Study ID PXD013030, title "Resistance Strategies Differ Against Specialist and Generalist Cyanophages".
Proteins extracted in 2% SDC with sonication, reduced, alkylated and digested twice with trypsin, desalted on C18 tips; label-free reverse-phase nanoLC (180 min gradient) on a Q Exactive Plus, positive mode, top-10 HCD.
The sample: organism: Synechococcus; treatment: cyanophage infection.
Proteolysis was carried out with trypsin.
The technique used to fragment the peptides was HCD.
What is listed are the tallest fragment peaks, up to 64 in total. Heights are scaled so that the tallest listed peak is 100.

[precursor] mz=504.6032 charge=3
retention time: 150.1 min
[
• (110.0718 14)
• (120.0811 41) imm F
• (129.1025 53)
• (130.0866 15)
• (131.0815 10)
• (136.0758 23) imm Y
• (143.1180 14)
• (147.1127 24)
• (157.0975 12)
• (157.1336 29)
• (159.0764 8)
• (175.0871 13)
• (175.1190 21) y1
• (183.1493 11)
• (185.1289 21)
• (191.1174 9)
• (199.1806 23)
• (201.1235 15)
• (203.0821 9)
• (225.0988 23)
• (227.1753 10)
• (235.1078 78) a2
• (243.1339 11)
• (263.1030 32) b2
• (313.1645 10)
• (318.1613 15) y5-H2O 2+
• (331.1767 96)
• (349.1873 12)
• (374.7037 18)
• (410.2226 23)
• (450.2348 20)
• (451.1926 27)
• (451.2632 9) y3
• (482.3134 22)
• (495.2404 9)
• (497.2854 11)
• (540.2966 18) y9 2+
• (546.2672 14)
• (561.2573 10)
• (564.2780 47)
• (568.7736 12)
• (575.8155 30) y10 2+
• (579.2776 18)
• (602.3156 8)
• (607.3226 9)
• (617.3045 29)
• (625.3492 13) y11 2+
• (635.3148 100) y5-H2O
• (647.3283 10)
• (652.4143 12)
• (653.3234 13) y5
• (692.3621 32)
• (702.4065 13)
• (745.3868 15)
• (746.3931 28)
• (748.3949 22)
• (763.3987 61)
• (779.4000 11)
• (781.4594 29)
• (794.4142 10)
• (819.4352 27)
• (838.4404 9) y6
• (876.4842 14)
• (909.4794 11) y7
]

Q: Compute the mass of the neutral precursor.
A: The value is 1510.788 Da, the product of (m/z − 1.00728) and 3.

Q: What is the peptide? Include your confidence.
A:
* DFVAGLAK[Carbamidomethyl]SDLYR, 0.90

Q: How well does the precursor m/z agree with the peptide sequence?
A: m/z (calc) = 504.5999; error = +6.5 ppm.

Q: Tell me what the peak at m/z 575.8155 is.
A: That peak, m/z 575.8155, is y10 2+: the last 10 residues (AGLAKSDLYR), charge 2+.